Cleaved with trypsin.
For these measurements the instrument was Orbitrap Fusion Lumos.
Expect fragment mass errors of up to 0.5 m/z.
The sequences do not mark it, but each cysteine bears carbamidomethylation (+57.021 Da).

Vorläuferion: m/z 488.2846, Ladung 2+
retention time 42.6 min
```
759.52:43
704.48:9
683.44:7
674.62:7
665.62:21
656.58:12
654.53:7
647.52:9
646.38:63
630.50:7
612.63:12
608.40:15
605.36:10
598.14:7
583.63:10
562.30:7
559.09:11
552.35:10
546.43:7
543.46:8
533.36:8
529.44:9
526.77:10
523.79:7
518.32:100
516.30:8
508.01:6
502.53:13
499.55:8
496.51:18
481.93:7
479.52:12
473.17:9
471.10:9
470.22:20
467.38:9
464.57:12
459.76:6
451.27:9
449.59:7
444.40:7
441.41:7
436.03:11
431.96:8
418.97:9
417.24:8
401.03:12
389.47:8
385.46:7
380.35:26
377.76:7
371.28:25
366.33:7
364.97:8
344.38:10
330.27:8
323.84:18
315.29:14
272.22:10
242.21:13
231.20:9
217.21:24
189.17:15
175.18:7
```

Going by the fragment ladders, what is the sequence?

Precursor: m/z 488.2846; charge: 2+; neutral mass: 974.555 Da.

y ladder, starting at 19.018 for water plus a proton, read from the C-terminus:
y1 175.18: +156.16 = R
y2 272.22: +97.04 = P
y3 371.28: +99.06 = V
y4 518.32: +147.04 = F
y5 646.38: +128.06 = K/Q
y6 759.52: +113.14 = L/I
From the final y ion to the full peptide (MH+): 216.04 = a mass that would fit D + T, or E + S

Take a proton (1.007) as the start and read the b series from the N-terminus:
b2 217.21: +216.20 = a mass that would fit D + T, or E + S
b3 330.27: +113.06 = L/I
b5 605.36: +275.09 = a mass that would fit C(+57.02) + D, or F + K/Q, or K/Q + M(+15.99)
b6 704.48: +99.12 = V
Between the last b ion and the whole peptide (MH+ - H2O): 253.07 = a mass that would fit P + R

From these steps alone: <gap 216.20>L(K/Q)FVPR. L is written for L/I.

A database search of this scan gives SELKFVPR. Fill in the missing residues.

216.20: SE, 216.075 by calculation
The peptide's calculated mass is 974.555 Da.

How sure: very strong, 99%
Fragment annotation: 175.18 y1 | 189.17 a2 | 217.21 b2 | 272.22 y2 | 323.84 y5++ | 330.27 b3 | 371.28 y3 | 380.35 y6++ | 479.52 prec-H2O++ | 518.32 y4 | 605.36 b5 | 646.38 y5 | 647.52 y5 M+1 | 704.48 b6 | 759.52 y6